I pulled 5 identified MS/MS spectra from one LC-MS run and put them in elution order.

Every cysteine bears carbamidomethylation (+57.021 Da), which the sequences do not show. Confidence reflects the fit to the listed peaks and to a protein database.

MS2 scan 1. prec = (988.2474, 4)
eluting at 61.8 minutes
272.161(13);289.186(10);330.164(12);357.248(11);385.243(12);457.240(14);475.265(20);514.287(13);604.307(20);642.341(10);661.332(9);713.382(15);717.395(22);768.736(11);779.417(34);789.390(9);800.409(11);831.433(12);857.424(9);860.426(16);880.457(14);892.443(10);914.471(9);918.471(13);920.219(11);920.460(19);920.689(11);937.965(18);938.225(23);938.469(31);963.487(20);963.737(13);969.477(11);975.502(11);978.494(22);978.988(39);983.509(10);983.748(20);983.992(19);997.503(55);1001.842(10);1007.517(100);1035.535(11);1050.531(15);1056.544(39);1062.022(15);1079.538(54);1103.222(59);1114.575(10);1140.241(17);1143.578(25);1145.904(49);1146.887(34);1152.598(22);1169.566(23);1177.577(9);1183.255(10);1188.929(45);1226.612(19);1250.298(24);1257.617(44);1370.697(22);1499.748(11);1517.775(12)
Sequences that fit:
* VTALEQASEPPRPAEHLEPSHDAGREEAATTALAGLAR as its M+1 isotope, highly likely
Formula: C167H270N52O59
Explained intensity: 52%
Backbone bonds with an ion: 12 of 37
Ions assigned:
272.161(13) = b3;289.186(10) = unassigned;330.164(12) = unassigned;357.248(11) = a4;385.243(12) = b4;457.240(14) = unassigned;475.265(20) = unassigned;514.287(13) = b5;604.307(20) = unassigned;642.341(10) = b6;661.332(9) = unassigned;713.382(15) = b7;717.395(22) = unassigned;768.736(11) = unassigned;779.417(34) = y16++;789.390(9) = unassigned;800.409(11) = b8;831.433(12) = unassigned;857.424(9) = b16++;860.426(16) = unassigned;880.457(14) = unassigned;892.443(10) = unassigned;914.471(9) = unassigned;918.471(13) = unassigned;920.219(11) = unassigned;920.460(19) = unassigned;920.689(11) = unassigned;937.965(18) = y36++++;938.225(23) = unassigned;938.469(31) = unassigned;963.487(20) = unassigned;963.737(13) = unassigned;969.477(11) = b18-H2O++;975.502(11) = unassigned;978.494(22) = b18++;978.988(39) = b18++ iso1;983.509(10) = parent-H2O++++;983.748(20) = parent-NH3++++;983.992(19) = parent-NH3++++ iso1;997.503(55) = y20++;1001.842(10) = unassigned;1007.517(100) = y29+++;1035.535(11) = unassigned;1050.531(15) = y30+++;1056.544(39) = unassigned;1062.022(15) = y21++;1079.538(54) = y31+++;1103.222(59) = y32+++;1114.575(10) = unassigned;1140.241(17) = unassigned;1143.578(25) = unassigned;1145.904(49) = y33+++;1146.887(34) = unassigned;1152.598(22) = unassigned;1169.566(23) = unassigned;1177.577(9) = unassigned;1183.255(10) = unassigned;1188.929(45) = y34+++;1226.612(19) = y35+++;1250.298(24) = y36+++;1257.617(44) = unassigned;1370.697(22) = unassigned;1499.748(11) = unassigned;1517.775(12) = unassigned

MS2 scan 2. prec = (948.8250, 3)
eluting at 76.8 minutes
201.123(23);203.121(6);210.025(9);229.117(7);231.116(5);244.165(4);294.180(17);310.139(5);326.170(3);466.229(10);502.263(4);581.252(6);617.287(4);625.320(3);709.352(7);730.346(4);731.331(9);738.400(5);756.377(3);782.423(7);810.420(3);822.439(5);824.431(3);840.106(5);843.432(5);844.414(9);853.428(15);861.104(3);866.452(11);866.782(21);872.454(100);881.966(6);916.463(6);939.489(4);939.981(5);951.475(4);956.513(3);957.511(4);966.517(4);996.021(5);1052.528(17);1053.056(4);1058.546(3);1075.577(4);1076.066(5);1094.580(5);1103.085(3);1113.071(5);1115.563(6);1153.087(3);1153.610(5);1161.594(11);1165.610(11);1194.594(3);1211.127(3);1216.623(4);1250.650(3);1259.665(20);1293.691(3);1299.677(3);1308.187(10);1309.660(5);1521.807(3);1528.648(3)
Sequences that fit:
* DLPPDTTLLDLQNNKITEIKDGDFK as its M+1 isotope, highly likely
Formula: C125H203N31O44
Explained intensity: 63%
Backbone bonds with an ion: 18 of 24
Ions assigned:
201.123(23) = a2;203.121(6) = unassigned;210.025(9) = unassigned;229.117(7) = b2;231.116(5) = unassigned;244.165(4) = unassigned;294.180(17) = y2;310.139(5) = int. PPD;326.170(3) = b3;466.229(10) = y4;502.263(4) = unassigned;581.252(6) = y5;617.287(4) = unassigned;625.320(3) = int. PPDTTL;709.352(7) = y6;730.346(4) = unassigned;731.331(9) = unassigned;738.400(5) = unassigned;756.377(3) = unassigned;782.423(7) = unassigned;810.420(3) = unassigned;822.439(5) = y7;824.431(3) = unassigned;840.106(5) = y22+++;843.432(5) = unassigned;844.414(9) = unassigned;853.428(15) = b8;861.104(3) = unassigned;866.452(11) = unassigned;866.782(21) = unassigned;872.454(100) = y23+++;881.966(6) = y15++;916.463(6) = unassigned;939.489(4) = y16++;939.981(5) = unassigned;951.475(4) = y8;956.513(3) = unassigned;957.511(4) = unassigned;966.517(4) = b9;996.021(5) = y17++;1052.528(17) = y9;1053.056(4) = unassigned;1058.546(3) = unassigned;1075.577(4) = unassigned;1076.066(5) = unassigned;1094.580(5) = y19-NH3++;1103.085(3) = y19++;1113.071(5) = unassigned;1115.563(6) = unassigned;1153.087(3) = unassigned;1153.610(5) = y20++;1161.594(11) = unassigned;1165.610(11) = y10;1194.594(3) = unassigned;1211.127(3) = y21++;1216.623(4) = unassigned;1250.650(3) = y22-H2O++;1259.665(20) = y22++;1293.691(3) = y11;1299.677(3) = y23-NH3++;1308.187(10) = y23++;1309.660(5) = unassigned;1521.807(3) = y13;1528.648(3) = unassigned

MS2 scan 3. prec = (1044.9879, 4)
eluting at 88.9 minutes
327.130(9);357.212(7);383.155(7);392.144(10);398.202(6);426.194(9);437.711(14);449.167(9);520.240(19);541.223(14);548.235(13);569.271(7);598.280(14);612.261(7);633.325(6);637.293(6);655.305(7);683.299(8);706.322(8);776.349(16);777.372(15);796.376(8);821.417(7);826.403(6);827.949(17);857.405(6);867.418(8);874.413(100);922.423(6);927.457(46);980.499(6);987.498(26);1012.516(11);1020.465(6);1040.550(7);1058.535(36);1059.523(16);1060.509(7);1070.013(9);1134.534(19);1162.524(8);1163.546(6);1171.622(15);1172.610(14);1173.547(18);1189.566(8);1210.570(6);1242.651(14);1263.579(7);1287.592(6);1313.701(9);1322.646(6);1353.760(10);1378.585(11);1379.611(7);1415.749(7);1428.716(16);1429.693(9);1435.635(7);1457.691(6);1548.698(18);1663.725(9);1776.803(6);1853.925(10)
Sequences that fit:
* FEDGVLDPDYPRN[Deamidated]ISDGFDGIPDNVDAALALPAHSYSGR, highly likely
Formula: C184H270N48O64
Explained intensity: 63%
Backbone bonds with an ion: 18 of 38
Ions assigned:
327.130(9) = int. PDN;357.212(7) = unassigned;383.155(7) = unassigned;392.144(10) = b3;398.202(6) = unassigned;426.194(9) = int. PDNV;437.711(14) = y8++;449.167(9) = b4;520.240(19) = a5;541.223(14) = int. PDNVD;548.235(13) = b5;569.271(7) = y5;598.280(14) = unassigned;612.261(7) = int. PDNVDA;633.325(6) = unassigned;637.293(6) = unassigned;655.305(7) = unassigned;683.299(8) = unassigned;706.322(8) = y6;776.349(16) = b7;777.372(15) = y7;796.376(8) = unassigned;821.417(7) = y16++;826.403(6) = unassigned;827.949(17) = unassigned;857.405(6) = y8-NH3;867.418(8) = unassigned;874.413(100) = y8;922.423(6) = unassigned;927.457(46) = y18++;980.499(6) = unassigned;987.498(26) = y9;1012.516(11) = y20++;1020.465(6) = unassigned;1040.550(7) = unassigned;1058.535(36) = y10;1059.523(16) = unassigned;1060.509(7) = unassigned;1070.013(9) = y21++;1134.534(19) = y32+++;1162.524(8) = b21++;1163.546(6) = y23-NH3++;1171.622(15) = y11;1172.610(14) = unassigned;1173.547(18) = unassigned;1189.566(8) = unassigned;1210.570(6) = y34+++;1242.651(14) = y12;1263.579(7) = unassigned;1287.592(6) = unassigned;1313.701(9) = y13;1322.646(6) = unassigned;1353.760(10) = unassigned;1378.585(11) = unassigned;1379.611(7) = unassigned;1415.749(7) = unassigned;1428.716(16) = y14;1429.693(9) = unassigned;1435.635(7) = unassigned;1457.691(6) = unassigned;1548.698(18) = unassigned;1663.725(9) = unassigned;1776.803(6) = unassigned;1853.925(10) = y18

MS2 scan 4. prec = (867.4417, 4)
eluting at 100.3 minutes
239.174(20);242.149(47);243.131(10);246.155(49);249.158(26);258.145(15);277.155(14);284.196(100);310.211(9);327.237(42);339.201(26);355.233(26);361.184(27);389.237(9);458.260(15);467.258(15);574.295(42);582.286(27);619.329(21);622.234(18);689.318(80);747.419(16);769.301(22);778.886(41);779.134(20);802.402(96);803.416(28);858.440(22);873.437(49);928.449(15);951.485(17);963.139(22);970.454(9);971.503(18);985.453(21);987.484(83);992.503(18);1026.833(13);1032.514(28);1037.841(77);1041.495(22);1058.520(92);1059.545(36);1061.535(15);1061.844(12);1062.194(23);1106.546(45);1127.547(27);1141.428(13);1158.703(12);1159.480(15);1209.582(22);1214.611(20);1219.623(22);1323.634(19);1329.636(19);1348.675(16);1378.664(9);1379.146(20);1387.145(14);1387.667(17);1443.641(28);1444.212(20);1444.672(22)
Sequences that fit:
* LGLAPQIQDLYGKVDFTEEEINNMKTELEK as its M+1 isotope, highly likely
Formula: C153H245N37O52S
Explained intensity: 35%
Backbone bonds with an ion: 12 of 29
Ions assigned:
239.174(20) = unassigned;242.149(47) = int. GLA;243.131(10) = unassigned;246.155(49) = unassigned;249.158(26) = unassigned;258.145(15) = y2-H2O;277.155(14) = unassigned;284.196(100) = b3;310.211(9) = unassigned;327.237(42) = a4;339.201(26) = int. PQI;355.233(26) = b4;361.184(27) = unassigned;389.237(9) = y3;458.260(15) = unassigned;467.258(15) = int. PQIQ;574.295(42) = unassigned;582.286(27) = int. PQIQD;619.329(21) = y5;622.234(18) = unassigned;689.318(80) = unassigned;747.419(16) = y6;769.301(22) = unassigned;778.886(41) = unassigned;779.134(20) = unassigned;802.402(96) = unassigned;803.416(28) = unassigned;858.440(22) = unassigned;873.437(49) = unassigned;928.449(15) = unassigned;951.485(17) = unassigned;963.139(22) = unassigned;970.454(9) = unassigned;971.503(18) = unassigned;985.453(21) = y16++;987.484(83) = unassigned;992.503(18) = y8;1026.833(13) = unassigned;1032.514(28) = unassigned;1037.841(77) = y26+++;1041.495(22) = unassigned;1058.520(92) = unassigned;1059.545(36) = b19++;1061.535(15) = unassigned;1061.844(12) = unassigned;1062.194(23) = unassigned;1106.546(45) = y9;1127.547(27) = y19++;1141.428(13) = unassigned;1158.703(12) = unassigned;1159.480(15) = unassigned;1209.582(22) = unassigned;1214.611(20) = unassigned;1219.623(22) = y10;1323.634(19) = unassigned;1329.636(19) = unassigned;1348.675(16) = y11;1378.664(9) = y23-NH3++;1379.146(20) = unassigned;1387.145(14) = y23++;1387.667(17) = unassigned;1443.641(28) = unassigned;1444.212(20) = unassigned;1444.672(22) = unassigned

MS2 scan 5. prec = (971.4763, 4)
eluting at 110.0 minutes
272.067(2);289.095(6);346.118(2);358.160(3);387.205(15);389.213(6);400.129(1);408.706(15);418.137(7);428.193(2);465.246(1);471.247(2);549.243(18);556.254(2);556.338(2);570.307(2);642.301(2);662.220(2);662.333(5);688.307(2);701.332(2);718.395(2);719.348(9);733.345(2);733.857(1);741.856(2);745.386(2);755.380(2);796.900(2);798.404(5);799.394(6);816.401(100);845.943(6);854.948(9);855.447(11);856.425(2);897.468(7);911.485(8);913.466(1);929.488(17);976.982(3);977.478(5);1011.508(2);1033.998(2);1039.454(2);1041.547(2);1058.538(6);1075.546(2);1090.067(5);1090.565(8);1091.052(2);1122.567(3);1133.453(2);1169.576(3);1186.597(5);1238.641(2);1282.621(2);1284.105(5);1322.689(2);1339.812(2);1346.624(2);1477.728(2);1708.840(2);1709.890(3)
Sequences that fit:
* ILCPGGEGFRPNPITVILEDIDECQELPGLCQGGK as its M+1 isotope, highly likely
Formula: C167H269N45O55S3
Explained intensity: 77%
Backbone bonds with an ion: 13 of 34
Ions assigned:
272.067(2) = unassigned;289.095(6) = int. CQ;346.118(2) = int. CQG;358.160(3) = int. LED;387.205(15) = b3;389.213(6) = y4;400.129(1) = int. ECQ-H2O;408.706(15) = y8++;418.137(7) = int. ECQ;428.193(2) = int. LCPG;465.246(1) = y9++;471.247(2) = int. ILED;549.243(18) = y5;556.254(2) = int. PGLCQ;556.338(2) = unassigned;570.307(2) = unassigned;642.301(2) = unassigned;662.220(2) = unassigned;662.333(5) = y6;688.307(2) = unassigned;701.332(2) = unassigned;718.395(2) = unassigned;719.348(9) = y7;733.345(2) = unassigned;733.857(1) = unassigned;741.856(2) = unassigned;745.386(2) = unassigned;755.380(2) = unassigned;796.900(2) = b15-NH3++;798.404(5) = unassigned;799.394(6) = unassigned;816.401(100) = y8;845.943(6) = b16-H2O++;854.948(9) = b16++;855.447(11) = b16++ iso1;856.425(2) = unassigned;897.468(7) = unassigned;911.485(8) = b17++;913.466(1) = unassigned;929.488(17) = y9;976.982(3) = unassigned;977.478(5) = unassigned;1011.508(2) = unassigned;1033.998(2) = unassigned;1039.454(2) = unassigned;1041.547(2) = unassigned;1058.538(6) = y10;1075.546(2) = unassigned;1090.067(5) = b20++;1090.565(8) = b20++ iso1;1091.052(2) = unassigned;1122.567(3) = unassigned;1133.453(2) = unassigned;1169.576(3) = y11-NH3;1186.597(5) = y11;1238.641(2) = unassigned;1282.621(2) = unassigned;1284.105(5) = y23-NH3++;1322.689(2) = unassigned;1339.812(2) = unassigned;1346.624(2) = y12;1477.728(2) = unassigned;1708.840(2) = unassigned;1709.890(3) = unassigned

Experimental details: The sample derives from Homo sapiens. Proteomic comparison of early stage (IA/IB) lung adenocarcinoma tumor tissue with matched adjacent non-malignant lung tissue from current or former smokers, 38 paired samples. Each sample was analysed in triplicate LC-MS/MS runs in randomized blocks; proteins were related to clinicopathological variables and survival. Proteins were proteolysed with trypsin. Precursor fragmentation: HCD.